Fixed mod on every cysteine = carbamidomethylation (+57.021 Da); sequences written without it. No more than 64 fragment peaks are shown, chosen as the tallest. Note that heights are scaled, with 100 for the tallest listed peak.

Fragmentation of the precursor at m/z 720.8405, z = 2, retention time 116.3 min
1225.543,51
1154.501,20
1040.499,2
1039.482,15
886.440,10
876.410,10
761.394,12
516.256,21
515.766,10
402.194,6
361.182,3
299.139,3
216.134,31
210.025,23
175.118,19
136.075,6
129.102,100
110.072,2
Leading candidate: SKADYDTWLGER (confidence 99%)
Elemental formula: C63H93N17O22 | Mass error: -1.2 ppm | Share of listed intensity explained: 50% | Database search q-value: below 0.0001 | Measured neutral mass: 1439.666 Da
Interpreted peaks: {"imm(Y)": 136.075, "y1": 175.118, "b2": 216.134, "y3": 361.182, "b4": 402.194, "y6": 761.394, "y7": 876.410, "y8": 1039.482, "y9": 1154.501, "y10": 1225.543}

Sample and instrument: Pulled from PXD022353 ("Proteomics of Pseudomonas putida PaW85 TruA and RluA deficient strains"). Organism of origin: Pseudomonas putida KT2440. Sample details: strain: PaW85 (KT2440 isogenic); material: whole cells; genotype: rluA deletion; medium: M9 glucose + casamino acids; time: mid-log phase. The sample was digested using trypsin. Mass spectrometer used: LTQ Orbitrap XL.